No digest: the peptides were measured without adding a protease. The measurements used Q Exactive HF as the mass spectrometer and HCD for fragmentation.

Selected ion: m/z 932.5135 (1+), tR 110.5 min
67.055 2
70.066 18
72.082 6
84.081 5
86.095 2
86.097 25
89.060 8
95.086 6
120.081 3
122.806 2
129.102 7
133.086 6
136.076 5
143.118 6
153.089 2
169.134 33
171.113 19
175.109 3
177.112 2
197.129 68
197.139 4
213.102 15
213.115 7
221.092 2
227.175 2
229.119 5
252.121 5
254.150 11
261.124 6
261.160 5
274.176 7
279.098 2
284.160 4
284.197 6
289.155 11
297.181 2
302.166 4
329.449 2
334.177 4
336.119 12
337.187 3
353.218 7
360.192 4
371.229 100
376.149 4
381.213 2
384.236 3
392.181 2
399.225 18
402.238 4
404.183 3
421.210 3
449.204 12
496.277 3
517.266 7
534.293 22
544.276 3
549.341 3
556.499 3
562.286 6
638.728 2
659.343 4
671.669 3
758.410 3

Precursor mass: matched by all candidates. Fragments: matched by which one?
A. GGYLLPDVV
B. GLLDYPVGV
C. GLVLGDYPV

Candidate B.

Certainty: 99%
Peak labels:
y4 371.229
internal-PV 197.129
internal-PV-CO 169.134
imm. L/I 86.097
y5 534.293
b2 171.113
b4 399.225
imm. P 70.066
internal-PVG 254.150
y3 274.176
y4-H2O 353.218
b3 284.197
a2 143.118
imm. V 72.082
internal-YP 261.124
b5 562.286
internal-LD 229.119
imm. Y 136.076
internal-DYP 376.149
internal-YPV 360.192
b6 659.343
y2 175.109
b5-H2O 544.276
b7 758.410
b4-H2O 381.213
internal-DY 279.098
internal-LL 227.175
internal-LDY 392.181